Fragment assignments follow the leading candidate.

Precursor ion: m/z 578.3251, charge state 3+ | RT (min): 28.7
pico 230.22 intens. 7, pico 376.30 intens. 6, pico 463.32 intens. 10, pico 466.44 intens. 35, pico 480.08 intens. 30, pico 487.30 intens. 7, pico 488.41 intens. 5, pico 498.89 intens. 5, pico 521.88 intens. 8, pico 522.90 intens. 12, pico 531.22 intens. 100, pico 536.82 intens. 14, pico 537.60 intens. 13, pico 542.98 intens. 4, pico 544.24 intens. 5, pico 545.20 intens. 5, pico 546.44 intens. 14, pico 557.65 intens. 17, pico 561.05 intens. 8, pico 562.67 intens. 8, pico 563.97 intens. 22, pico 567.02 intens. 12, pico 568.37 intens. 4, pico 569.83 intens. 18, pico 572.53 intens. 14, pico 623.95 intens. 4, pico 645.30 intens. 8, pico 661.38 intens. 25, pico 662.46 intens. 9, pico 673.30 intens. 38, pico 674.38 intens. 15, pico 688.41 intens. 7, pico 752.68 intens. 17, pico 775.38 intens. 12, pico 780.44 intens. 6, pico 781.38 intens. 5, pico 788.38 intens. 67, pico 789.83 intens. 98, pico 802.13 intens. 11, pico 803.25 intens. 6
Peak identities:
y1	376.30
y2	463.32
y4	661.38
y5	775.38
y6^2+	466.44
y7^2+	531.22
y9^2+	623.95
b3	487.30
b4	544.24
b5	673.30
b7^2+	480.08
b8^2+	536.82
y7-H2O^2+	521.88
a5	645.30
precursor-H2O^3+	572.53
y4 isotope	662.46
b5 isotope	674.38
Assignment: (tmt)-GSLGEERNPTSK(tmt) - 0.99
Formula: C67[13C]8H127N19[15N]2O25; Calculated mass: 1731.9521 Da; Precursor mass error: +0.8 ppm; Share of listed intensity explained: 48%; Bonds covered: 8 of 11; Precursor neutral mass: 1731.953 Da; Order taken from the database: G1-L3, P9-T10

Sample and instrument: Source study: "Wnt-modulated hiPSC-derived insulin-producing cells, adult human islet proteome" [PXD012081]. Sample origin: Homo sapiens. Sample details: run type: fraction series; material: hiPSC-derived pancreatic endocrine cells and adult pancreatic islets (mixed in TMT pool); extract: basic pH reversed-phase peptide fraction. Cleaved with trypsin. The spectra come from Orbitrap Fusion, and fragmentation was by CID. Fragment tolerance: 0.5 m/z.